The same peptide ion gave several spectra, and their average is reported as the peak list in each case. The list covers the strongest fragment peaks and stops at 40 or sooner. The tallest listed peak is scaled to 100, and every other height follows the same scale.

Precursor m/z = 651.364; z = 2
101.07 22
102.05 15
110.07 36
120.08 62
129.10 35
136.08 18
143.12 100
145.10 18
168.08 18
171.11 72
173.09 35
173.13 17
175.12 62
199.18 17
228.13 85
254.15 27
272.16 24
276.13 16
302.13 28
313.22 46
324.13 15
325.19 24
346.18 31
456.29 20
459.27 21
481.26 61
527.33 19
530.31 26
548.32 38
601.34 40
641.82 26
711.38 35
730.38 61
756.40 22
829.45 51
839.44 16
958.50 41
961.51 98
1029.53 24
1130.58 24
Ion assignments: {"y1": 175.12, "y8": 961.51, "y8^2+": 481.26, "b2": 171.11, "b3": 228.13, "a2": 143.12, "int. GIPG": 325.19, "immonium E": 102.05, "immonium F": 120.08}
Best match: VAGIPGEFDKLR
Est. probability: 0.90
PTMs: none | Monoisotopic mass: 1300.7139 Da | Protein match: Erythronate-4-phosphate dehydrogenase (pdxB, P05459) | Organism: Escherichia coli

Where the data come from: The origin of the sample is Escherichia coli. Peptides were fragmented with HCD.